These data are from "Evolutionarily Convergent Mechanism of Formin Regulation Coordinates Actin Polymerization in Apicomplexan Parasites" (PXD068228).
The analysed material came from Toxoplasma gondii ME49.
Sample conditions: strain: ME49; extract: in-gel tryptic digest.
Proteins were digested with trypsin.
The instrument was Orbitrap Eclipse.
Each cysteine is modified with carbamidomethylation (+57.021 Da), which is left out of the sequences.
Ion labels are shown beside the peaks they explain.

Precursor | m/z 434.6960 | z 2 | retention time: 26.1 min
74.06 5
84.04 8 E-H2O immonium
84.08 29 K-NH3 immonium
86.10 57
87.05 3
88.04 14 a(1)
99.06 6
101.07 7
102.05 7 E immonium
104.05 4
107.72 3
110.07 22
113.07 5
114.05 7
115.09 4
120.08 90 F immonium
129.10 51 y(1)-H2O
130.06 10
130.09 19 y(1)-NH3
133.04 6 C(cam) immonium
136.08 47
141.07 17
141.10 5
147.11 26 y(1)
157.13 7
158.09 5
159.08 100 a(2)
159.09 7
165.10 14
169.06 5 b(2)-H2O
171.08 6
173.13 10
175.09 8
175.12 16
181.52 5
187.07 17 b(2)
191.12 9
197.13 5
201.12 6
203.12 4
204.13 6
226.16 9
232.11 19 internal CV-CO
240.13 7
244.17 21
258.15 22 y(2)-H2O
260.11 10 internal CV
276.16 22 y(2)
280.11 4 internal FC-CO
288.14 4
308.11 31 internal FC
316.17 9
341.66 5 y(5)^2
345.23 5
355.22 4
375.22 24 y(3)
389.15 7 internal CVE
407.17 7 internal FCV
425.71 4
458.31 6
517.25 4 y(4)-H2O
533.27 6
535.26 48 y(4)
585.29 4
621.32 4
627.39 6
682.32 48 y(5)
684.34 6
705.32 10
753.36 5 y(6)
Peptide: DAFCVEK - high
Modifications: only the fixed ones
Elemental formula: C37H57N9O13S
Theoretical neutral mass: 867.3797 Da
Error: -2.5 ppm
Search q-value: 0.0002
Protein: Uncharacterized protein (TGME49_258970, S8F418)
Protein positions: 2429-2435